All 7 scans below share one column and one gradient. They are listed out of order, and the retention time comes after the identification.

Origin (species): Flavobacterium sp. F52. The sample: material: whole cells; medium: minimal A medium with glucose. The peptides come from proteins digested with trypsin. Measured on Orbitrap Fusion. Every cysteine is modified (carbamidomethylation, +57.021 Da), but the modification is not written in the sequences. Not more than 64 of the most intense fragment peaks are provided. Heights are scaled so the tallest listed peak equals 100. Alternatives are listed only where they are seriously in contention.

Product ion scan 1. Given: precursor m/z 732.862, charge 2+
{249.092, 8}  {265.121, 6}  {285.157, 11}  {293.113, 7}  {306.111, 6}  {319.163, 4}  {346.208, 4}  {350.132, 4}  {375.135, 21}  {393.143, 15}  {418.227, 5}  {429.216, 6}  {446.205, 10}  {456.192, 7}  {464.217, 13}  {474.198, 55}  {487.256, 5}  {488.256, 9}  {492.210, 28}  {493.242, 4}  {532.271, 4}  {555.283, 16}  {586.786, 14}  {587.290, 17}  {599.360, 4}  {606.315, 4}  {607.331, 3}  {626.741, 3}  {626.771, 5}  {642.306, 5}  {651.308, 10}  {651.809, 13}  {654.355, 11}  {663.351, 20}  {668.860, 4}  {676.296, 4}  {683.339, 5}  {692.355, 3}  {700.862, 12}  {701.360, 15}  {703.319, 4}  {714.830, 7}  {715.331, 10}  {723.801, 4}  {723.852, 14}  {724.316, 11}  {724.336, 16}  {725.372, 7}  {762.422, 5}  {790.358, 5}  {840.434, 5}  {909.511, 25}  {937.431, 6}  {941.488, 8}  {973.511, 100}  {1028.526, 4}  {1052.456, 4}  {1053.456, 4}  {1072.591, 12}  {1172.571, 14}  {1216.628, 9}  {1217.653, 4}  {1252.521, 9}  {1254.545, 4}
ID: TM(+15.99)GSVPNVGLM(+15.99)AQK, probability 99%
Peak assignments:
{249.092, 8}[b2]  {265.121, 6}[?]  {285.157, 11}[?]  {293.113, 7}[?]  {306.111, 6}[b3]  {319.163, 4}[?]  {346.208, 4}[y3]  {350.132, 4}[?]  {375.135, 21}[b4-18]  {393.143, 15}[b4]  {418.227, 5}[?]  {429.216, 6}[?]  {446.205, 10}[?]  {456.192, 7}[?]  {464.217, 13}[a5]  {474.198, 55}[b5-18]  {487.256, 5}[y9^2]  {488.256, 9}[?]  {492.210, 28}[b5]  {493.242, 4}[y4]  {532.271, 4}[?]  {555.283, 16}[?]  {586.786, 14}[?]  {587.290, 17}[?]  {599.360, 4}[?]  {606.315, 4}[?]  {607.331, 3}[?]  {626.741, 3}[?]  {626.771, 5}[?]  {642.306, 5}[?]  {651.308, 10}[?]  {651.809, 13}[?]  {654.355, 11}[?]  {663.351, 20}[y6]  {668.860, 4}[?]  {676.296, 4}[?]  {683.339, 5}[?]  {692.355, 3}[?]  {700.862, 12}[p-64^2]  {701.360, 15}[p-64^2+i]  {703.319, 4}[b7]  {714.830, 7}[?]  {715.331, 10}[?]  {723.801, 4}[?]  {723.852, 14}[p-18^2]  {724.316, 11}[?]  {724.336, 16}[p-17^2]  {725.372, 7}[?]  {762.422, 5}[y7]  {790.358, 5}[?]  {840.434, 5}[?]  {909.511, 25}[y9-64]  {937.431, 6}[?]  {941.488, 8}[?]  {973.511, 100}[y9]  {1028.526, 4}[?]  {1052.456, 4}[?]  {1053.456, 4}[?]  {1072.591, 12}[y10]  {1172.571, 14}[?]  {1216.628, 9}[y12]  {1217.653, 4}[?]  {1252.521, 9}[?]  {1254.545, 4}[?]
tR = 22.4 min

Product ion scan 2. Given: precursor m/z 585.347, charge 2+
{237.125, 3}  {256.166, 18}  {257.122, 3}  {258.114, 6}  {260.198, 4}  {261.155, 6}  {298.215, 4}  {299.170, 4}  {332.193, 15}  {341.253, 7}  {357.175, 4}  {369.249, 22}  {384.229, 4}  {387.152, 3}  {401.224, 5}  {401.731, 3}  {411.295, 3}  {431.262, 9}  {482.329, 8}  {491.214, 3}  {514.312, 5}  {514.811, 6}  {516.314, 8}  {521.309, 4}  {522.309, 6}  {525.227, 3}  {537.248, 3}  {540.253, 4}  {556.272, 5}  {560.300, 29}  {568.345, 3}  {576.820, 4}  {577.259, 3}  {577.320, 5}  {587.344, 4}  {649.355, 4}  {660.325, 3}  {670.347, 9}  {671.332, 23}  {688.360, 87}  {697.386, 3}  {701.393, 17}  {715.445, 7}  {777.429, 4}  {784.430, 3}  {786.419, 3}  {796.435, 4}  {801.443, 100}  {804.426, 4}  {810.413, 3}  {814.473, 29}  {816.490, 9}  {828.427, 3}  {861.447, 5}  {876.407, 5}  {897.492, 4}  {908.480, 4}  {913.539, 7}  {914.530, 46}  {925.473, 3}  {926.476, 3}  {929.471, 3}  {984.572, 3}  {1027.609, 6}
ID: AALLIQEVAGGK, probability 99%
Peak assignments:
{237.125, 3}[?]  {256.166, 18}[b3]  {257.122, 3}[?]  {258.114, 6}[?]  {260.198, 4}[?]  {261.155, 6}[y3]  {298.215, 4}[?]  {299.170, 4}[?]  {332.193, 15}[y4]  {341.253, 7}[a4]  {357.175, 4}[int(QEV)]  {369.249, 22}[b4]  {384.229, 4}[?]  {387.152, 3}[?]  {401.224, 5}[y8^2]  {401.731, 3}[?]  {411.295, 3}[int(ALLI)]  {431.262, 9}[y5]  {482.329, 8}[b5]  {491.214, 3}[?]  {514.312, 5}[y10^2]  {514.811, 6}[y10^2+i]  {516.314, 8}[?]  {521.309, 4}[?]  {522.309, 6}[?]  {525.227, 3}[?]  {537.248, 3}[?]  {540.253, 4}[?]  {556.272, 5}[?]  {560.300, 29}[y6]  {568.345, 3}[?]  {576.820, 4}[?]  {577.259, 3}[?]  {577.320, 5}[?]  {587.344, 4}[?]  {649.355, 4}[?]  {660.325, 3}[?]  {670.347, 9}[y7-18]  {671.332, 23}[y7-17]  {688.360, 87}[y7]  {697.386, 3}[?]  {701.393, 17}[?]  {715.445, 7}[?]  {777.429, 4}[?]  {784.430, 3}[y8-17]  {786.419, 3}[?]  {796.435, 4}[?]  {801.443, 100}[y8]  {804.426, 4}[?]  {810.413, 3}[?]  {814.473, 29}[?]  {816.490, 9}[?]  {828.427, 3}[?]  {861.447, 5}[?]  {876.407, 5}[?]  {897.492, 4}[y9-17]  {908.480, 4}[?]  {913.539, 7}[?]  {914.530, 46}[y9]  {925.473, 3}[?]  {926.476, 3}[?]  {929.471, 3}[?]  {984.572, 3}[?]  {1027.609, 6}[y10]
Probable co-eluting peptide: ANAVLNALVER (2+), giving 257.12 [b3] | 516.31 [y4] | 701.39 [y6] | 814.47 [y7] | 913.54 [y8]
tR = 34.1 min

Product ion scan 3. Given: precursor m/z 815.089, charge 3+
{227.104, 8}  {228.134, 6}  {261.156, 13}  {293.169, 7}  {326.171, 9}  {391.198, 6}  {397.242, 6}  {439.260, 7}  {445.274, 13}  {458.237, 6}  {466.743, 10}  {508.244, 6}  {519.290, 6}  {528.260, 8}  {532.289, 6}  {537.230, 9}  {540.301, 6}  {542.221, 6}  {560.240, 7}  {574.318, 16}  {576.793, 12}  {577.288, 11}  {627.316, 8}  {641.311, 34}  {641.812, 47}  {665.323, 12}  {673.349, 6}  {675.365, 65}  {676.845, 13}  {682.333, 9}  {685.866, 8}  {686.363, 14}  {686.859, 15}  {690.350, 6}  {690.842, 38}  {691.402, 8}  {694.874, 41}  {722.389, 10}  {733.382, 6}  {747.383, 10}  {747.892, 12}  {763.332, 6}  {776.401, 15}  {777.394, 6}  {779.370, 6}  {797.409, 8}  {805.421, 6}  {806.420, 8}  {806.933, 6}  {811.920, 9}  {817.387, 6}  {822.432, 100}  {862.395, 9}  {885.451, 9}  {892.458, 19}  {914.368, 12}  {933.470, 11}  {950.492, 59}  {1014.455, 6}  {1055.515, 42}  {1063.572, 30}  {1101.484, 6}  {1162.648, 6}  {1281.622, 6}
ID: INYKPFEYPEVLQFTEAINK, probability 99%
Peak assignments:
{227.104, 8}[int(PE)]  {228.134, 6}[b2]  {261.156, 13}[y2]  {293.169, 7}[?]  {326.171, 9}[int(PEV)]  {391.198, 6}[b3]  {397.242, 6}[?]  {439.260, 7}[?]  {445.274, 13}[y4]  {458.237, 6}[?]  {466.743, 10}[y8-18^2]  {508.244, 6}[?]  {519.290, 6}[b4]  {528.260, 8}[b8^2]  {532.289, 6}[y9^2]  {537.230, 9}[int(PFEY)]  {540.301, 6}[?]  {542.221, 6}[?]  {560.240, 7}[?]  {574.318, 16}[y5]  {576.793, 12}[b9^2]  {577.288, 11}[?]  {627.316, 8}[?]  {641.311, 34}[b10^2]  {641.812, 47}[b10^2+i]  {665.323, 12}[?]  {673.349, 6}[?]  {675.365, 65}[y6]  {676.845, 13}[?]  {682.333, 9}[b11-17^2]  {685.866, 8}[y12-18^2]  {686.363, 14}[y12-17^2]  {686.859, 15}[y12-17^2+i]  {690.350, 6}[?]  {690.842, 38}[b11^2]  {691.402, 8}[?]  {694.874, 41}[y12^2]  {722.389, 10}[?]  {733.382, 6}[?]  {747.383, 10}[b12^2]  {747.892, 12}[b12^2+i]  {763.332, 6}[int(PFEYPE)]  {776.401, 15}[y13^2]  {777.394, 6}[y19^3]  {779.370, 6}[?]  {797.409, 8}[?]  {805.421, 6}[y7-17]  {806.420, 8}[?]  {806.933, 6}[?]  {811.920, 9}[?]  {817.387, 6}[?]  {822.432, 100}[y7]  {862.395, 9}[?]  {885.451, 9}[?]  {892.458, 19}[b7]  {914.368, 12}[?]  {933.470, 11}[y8-17]  {950.492, 59}[y8]  {1014.455, 6}[?]  {1055.515, 42}[b8]  {1063.572, 30}[y9]  {1101.484, 6}[?]  {1162.648, 6}[y10]  {1281.622, 6}[b10]
tR = 42.2 min

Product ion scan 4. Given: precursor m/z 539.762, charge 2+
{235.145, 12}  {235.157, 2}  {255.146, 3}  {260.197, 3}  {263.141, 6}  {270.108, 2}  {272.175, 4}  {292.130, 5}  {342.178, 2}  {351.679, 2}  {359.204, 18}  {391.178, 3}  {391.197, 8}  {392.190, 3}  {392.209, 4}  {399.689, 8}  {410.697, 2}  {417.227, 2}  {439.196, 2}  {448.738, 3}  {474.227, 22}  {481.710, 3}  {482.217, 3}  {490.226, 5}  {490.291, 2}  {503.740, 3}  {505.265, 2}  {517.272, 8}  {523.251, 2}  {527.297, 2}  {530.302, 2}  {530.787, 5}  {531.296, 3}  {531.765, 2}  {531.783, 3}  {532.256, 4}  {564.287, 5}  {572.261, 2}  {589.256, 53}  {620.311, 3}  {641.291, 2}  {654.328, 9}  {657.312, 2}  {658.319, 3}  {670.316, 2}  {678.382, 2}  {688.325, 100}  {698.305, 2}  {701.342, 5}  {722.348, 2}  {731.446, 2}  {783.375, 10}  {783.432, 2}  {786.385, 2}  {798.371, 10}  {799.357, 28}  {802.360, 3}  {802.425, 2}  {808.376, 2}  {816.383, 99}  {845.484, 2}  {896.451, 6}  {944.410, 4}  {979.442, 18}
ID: VYQVDDSPR, probability 99%
Peak assignments:
{235.145, 12}[a2]  {235.157, 2}[?]  {255.146, 3}[y2-17]  {260.197, 3}[?]  {263.141, 6}[b2]  {270.108, 2}[?]  {272.175, 4}[y2]  {292.130, 5}[int(YQ)]  {342.178, 2}[y3-17]  {351.679, 2}[?]  {359.204, 18}[y3]  {391.178, 3}[?]  {391.197, 8}[b3]  {392.190, 3}[?]  {392.209, 4}[?]  {399.689, 8}[y7-18^2]  {410.697, 2}[?]  {417.227, 2}[?]  {439.196, 2}[?]  {448.738, 3}[?]  {474.227, 22}[y4]  {481.710, 3}[y8-17^2]  {482.217, 3}[?]  {490.226, 5}[y8^2]  {490.291, 2}[?]  {503.740, 3}[?]  {505.265, 2}[?]  {517.272, 8}[?]  {523.251, 2}[?]  {527.297, 2}[?]  {530.302, 2}[?]  {530.787, 5}[?]  {531.296, 3}[?]  {531.765, 2}[?]  {531.783, 3}[?]  {532.256, 4}[?]  {564.287, 5}[?]  {572.261, 2}[?]  {589.256, 53}[y5]  {620.311, 3}[?]  {641.291, 2}[?]  {654.328, 9}[?]  {657.312, 2}[?]  {658.319, 3}[?]  {670.316, 2}[y6-18]  {678.382, 2}[?]  {688.325, 100}[y6]  {698.305, 2}[?]  {701.342, 5}[?]  {722.348, 2}[?]  {731.446, 2}[?]  {783.375, 10}[?]  {783.432, 2}[?]  {786.385, 2}[?]  {798.371, 10}[y7-18]  {799.357, 28}[y7-17]  {802.360, 3}[?]  {802.425, 2}[?]  {808.376, 2}[?]  {816.383, 99}[y7]  {845.484, 2}[?]  {896.451, 6}[?]  {944.410, 4}[?]  {979.442, 18}[y8]
tR = 15.4 min

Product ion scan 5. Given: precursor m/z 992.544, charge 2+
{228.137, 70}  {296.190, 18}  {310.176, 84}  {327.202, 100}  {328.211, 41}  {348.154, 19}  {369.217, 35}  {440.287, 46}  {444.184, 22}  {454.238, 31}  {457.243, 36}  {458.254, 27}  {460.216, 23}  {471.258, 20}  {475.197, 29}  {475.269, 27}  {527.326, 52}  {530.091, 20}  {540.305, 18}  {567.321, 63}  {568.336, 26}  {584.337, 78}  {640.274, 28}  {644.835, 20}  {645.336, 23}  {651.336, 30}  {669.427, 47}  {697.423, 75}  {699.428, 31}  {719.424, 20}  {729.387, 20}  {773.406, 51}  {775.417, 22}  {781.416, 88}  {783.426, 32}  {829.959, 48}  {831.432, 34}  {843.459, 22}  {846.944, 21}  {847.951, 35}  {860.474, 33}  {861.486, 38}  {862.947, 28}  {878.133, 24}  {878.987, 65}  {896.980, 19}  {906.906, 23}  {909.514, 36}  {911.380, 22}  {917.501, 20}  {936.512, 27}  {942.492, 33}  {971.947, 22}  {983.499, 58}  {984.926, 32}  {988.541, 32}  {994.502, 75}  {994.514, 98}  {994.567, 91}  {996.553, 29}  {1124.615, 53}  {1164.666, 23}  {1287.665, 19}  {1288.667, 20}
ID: INVISGIYGASKPNLFYK, probability 99%
Peak assignments:
{228.137, 70}[b2]  {296.190, 18}[?]  {310.176, 84}[y2]  {327.202, 100}[b3]  {328.211, 41}[?]  {348.154, 19}[?]  {369.217, 35}[?]  {440.287, 46}[b4]  {444.184, 22}[?]  {454.238, 31}[?]  {457.243, 36}[y3]  {458.254, 27}[?]  {460.216, 23}[?]  {471.258, 20}[?]  {475.197, 29}[?]  {475.269, 27}[?]  {527.326, 52}[b5]  {530.091, 20}[?]  {540.305, 18}[?]  {567.321, 63}[b6-17]  {568.336, 26}[?]  {584.337, 78}[b6]  {640.274, 28}[?]  {644.835, 20}[?]  {645.336, 23}[?]  {651.336, 30}[?]  {669.427, 47}[a7]  {697.423, 75}[b7]  {699.428, 31}[?]  {719.424, 20}[?]  {729.387, 20}[y13^2]  {773.406, 51}[?]  {775.417, 22}[?]  {781.416, 88}[y6]  {783.426, 32}[?]  {829.959, 48}[?]  {831.432, 34}[?]  {843.459, 22}[b8-17]  {846.944, 21}[?]  {847.951, 35}[?]  {860.474, 33}[b8]  {861.486, 38}[?]  {862.947, 28}[?]  {878.133, 24}[?]  {878.987, 65}[y16^2]  {896.980, 19}[?]  {906.906, 23}[?]  {909.514, 36}[y7]  {911.380, 22}[?]  {917.501, 20}[b9]  {936.512, 27}[?]  {942.492, 33}[?]  {971.947, 22}[?]  {983.499, 58}[?]  {984.926, 32}[?]  {988.541, 32}[b10]  {994.502, 75}[?]  {994.514, 98}[?]  {994.567, 91}[?]  {996.553, 29}[y8]  {1124.615, 53}[y10]  {1164.666, 23}[?]  {1287.665, 19}[y11]  {1288.667, 20}[y11+i]
tR = 39.4 min

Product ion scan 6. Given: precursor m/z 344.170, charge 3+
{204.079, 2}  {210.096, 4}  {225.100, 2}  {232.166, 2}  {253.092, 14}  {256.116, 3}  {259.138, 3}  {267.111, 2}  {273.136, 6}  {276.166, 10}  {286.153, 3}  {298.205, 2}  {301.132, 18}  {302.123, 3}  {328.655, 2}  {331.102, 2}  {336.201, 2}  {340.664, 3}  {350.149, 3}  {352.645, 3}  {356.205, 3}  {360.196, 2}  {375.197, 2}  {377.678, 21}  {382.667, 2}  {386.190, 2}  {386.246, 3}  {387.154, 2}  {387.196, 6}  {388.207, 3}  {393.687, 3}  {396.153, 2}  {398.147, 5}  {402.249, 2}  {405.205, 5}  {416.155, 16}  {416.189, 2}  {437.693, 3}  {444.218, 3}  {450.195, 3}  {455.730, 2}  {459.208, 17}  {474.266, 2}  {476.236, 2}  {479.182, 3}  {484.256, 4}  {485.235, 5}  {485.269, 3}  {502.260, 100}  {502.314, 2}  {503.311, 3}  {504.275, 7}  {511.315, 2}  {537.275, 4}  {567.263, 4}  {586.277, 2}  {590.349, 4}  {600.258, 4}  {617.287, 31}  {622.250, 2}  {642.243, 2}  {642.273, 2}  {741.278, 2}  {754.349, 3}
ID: IYHDPETR, probability 99%
Peak assignments:
{204.079, 2}[?]  {210.096, 4}[?]  {225.100, 2}[?]  {232.166, 2}[?]  {253.092, 14}[int(HD)]  {256.116, 3}[b4-18^2]  {259.138, 3}[y2-17]  {267.111, 2}[?]  {273.136, 6}[?]  {276.166, 10}[y2]  {286.153, 3}[?]  {298.205, 2}[?]  {301.132, 18}[?]  {302.123, 3}[?]  {328.655, 2}[?]  {331.102, 2}[?]  {336.201, 2}[?]  {340.664, 3}[?]  {350.149, 3}[?]  {352.645, 3}[?]  {356.205, 3}[?]  {360.196, 2}[?]  {375.197, 2}[?]  {377.678, 21}[y6^2]  {382.667, 2}[?]  {386.190, 2}[?]  {386.246, 3}[?]  {387.154, 2}[?]  {387.196, 6}[y3-18]  {388.207, 3}[?]  {393.687, 3}[?]  {396.153, 2}[?]  {398.147, 5}[?]  {402.249, 2}[?]  {405.205, 5}[y3]  {416.155, 16}[int(YHD)]  {416.189, 2}[?]  {437.693, 3}[?]  {444.218, 3}[?]  {450.195, 3}[?]  {455.730, 2}[?]  {459.208, 17}[y7^2]  {474.266, 2}[?]  {476.236, 2}[?]  {479.182, 3}[?]  {484.256, 4}[?]  {485.235, 5}[y4-17]  {485.269, 3}[?]  {502.260, 100}[y4]  {502.314, 2}[?]  {503.311, 3}[?]  {504.275, 7}[?]  {511.315, 2}[?]  {537.275, 4}[?]  {567.263, 4}[?]  {586.277, 2}[?]  {590.349, 4}[?]  {600.258, 4}[y5-17]  {617.287, 31}[y5]  {622.250, 2}[?]  {642.243, 2}[?]  {642.273, 2}[?]  {741.278, 2}[?]  {754.349, 3}[y6]
tR = 11.2 min

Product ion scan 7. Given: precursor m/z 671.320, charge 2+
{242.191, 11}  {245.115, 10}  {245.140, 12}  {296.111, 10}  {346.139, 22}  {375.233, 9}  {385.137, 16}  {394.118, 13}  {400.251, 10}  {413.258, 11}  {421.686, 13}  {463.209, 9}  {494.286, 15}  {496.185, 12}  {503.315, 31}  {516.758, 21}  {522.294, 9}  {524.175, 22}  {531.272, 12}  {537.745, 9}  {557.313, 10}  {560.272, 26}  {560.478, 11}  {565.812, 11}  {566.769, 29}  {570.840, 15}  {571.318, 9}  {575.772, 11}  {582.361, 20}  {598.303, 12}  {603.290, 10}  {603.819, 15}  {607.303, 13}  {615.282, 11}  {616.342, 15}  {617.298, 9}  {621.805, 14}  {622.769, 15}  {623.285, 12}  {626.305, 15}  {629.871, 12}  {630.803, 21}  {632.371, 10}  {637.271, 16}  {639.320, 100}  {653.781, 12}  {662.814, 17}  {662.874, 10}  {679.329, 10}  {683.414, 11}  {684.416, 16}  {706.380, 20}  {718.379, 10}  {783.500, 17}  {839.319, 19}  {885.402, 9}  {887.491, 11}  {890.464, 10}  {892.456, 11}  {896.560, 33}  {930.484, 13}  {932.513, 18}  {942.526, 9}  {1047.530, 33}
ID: M(+15.99)FDNLSDKLDK, probability 99%
Peak assignments:
{242.191, 11}[?]  {245.115, 10}[y2-17]  {245.140, 12}[?]  {296.111, 10}[?]  {346.139, 22}[b3-64]  {375.233, 9}[?]  {385.137, 16}[?]  {394.118, 13}[?]  {400.251, 10}[?]  {413.258, 11}[?]  {421.686, 13}[?]  {463.209, 9}[?]  {494.286, 15}[?]  {496.185, 12}[a4]  {503.315, 31}[y4]  {516.758, 21}[?]  {522.294, 9}[?]  {524.175, 22}[b4]  {531.272, 12}[?]  {537.745, 9}[?]  {557.313, 10}[?]  {560.272, 26}[?]  {560.478, 11}[?]  {565.812, 11}[?]  {566.769, 29}[?]  {570.840, 15}[?]  {571.318, 9}[?]  {575.772, 11}[?]  {582.361, 20}[?]  {598.303, 12}[?]  {603.290, 10}[?]  {603.819, 15}[?]  {607.303, 13}[?]  {615.282, 11}[?]  {616.342, 15}[?]  {617.298, 9}[?]  {621.805, 14}[?]  {622.769, 15}[?]  {623.285, 12}[?]  {626.305, 15}[?]  {629.871, 12}[?]  {630.803, 21}[?]  {632.371, 10}[?]  {637.271, 16}[b5]  {639.320, 100}[p-64^2]  {653.781, 12}[?]  {662.814, 17}[p-17^2]  {662.874, 10}[?]  {679.329, 10}[?]  {683.414, 11}[?]  {684.416, 16}[?]  {706.380, 20}[?]  {718.379, 10}[?]  {783.500, 17}[?]  {839.319, 19}[b7]  {885.402, 9}[?]  {887.491, 11}[?]  {890.464, 10}[?]  {892.456, 11}[?]  {896.560, 33}[?]  {930.484, 13}[?]  {932.513, 18}[y8]  {942.526, 9}[?]  {1047.530, 33}[y9]
tR = 22.6 min